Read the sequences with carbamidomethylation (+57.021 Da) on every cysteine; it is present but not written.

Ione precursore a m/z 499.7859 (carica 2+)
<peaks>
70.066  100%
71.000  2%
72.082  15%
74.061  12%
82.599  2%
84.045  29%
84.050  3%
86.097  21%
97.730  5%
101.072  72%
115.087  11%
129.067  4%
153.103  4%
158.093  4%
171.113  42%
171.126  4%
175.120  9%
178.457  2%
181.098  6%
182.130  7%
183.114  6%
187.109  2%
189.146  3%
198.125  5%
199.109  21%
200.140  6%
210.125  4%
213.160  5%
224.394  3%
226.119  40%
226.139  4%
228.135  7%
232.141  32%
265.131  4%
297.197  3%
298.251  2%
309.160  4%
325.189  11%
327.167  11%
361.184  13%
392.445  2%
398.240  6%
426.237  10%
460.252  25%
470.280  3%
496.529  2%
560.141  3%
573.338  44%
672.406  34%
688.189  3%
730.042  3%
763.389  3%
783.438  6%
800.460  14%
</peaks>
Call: TPQVIVEGR
Reliability: 0.99
Modified residues: none; Calculated monoisotopic mass: 997.5556 Da; Matched intensity: 87%; Bond coverage: 7 of 8; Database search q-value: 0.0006; Taxon: Chlamydomonas reinhardtii; Measured neutral mass: 997.557 Da
Fragment annotation: 175.120 (y1+ +R) | 232.141 (y2+ +G) | 361.184 (y3+ +E) | 460.252 (y4+ +V) | 573.338 (y5+ +I) | 672.406 (y6+ +V) | 800.460 (y7+ +Q) | 199.109 (b2+ +TP) | 327.167 (b3+ +Q) | 426.237 (b4+ +V) | 158.093 (y1-NH3+) | 783.438 (y7-NH3+) | 181.098 (b2-H2O+) | 309.160 (b3-H2O+) | 74.061 (a1+) | 171.113 (a2+) | 398.240 (a4+) | 198.125 (internal-PQ-CO) | 200.140 (internal-QV-CO) | 213.160 (internal-VI) | 226.119 (internal-PQ) | 228.135 (internal-QV) | 325.189 (internal-PQV) | 70.066 (imm P) | 72.082 (imm V) | 84.045 (imm E-H2O) | 86.097 (imm L/I) | 101.072 (imm Q)

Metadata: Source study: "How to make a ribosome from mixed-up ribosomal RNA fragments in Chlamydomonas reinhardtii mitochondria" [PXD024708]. Sample species: Chlamydomonas reinhardtii. The enzyme used for digestion was trypsin. Spectra from Q Exactive.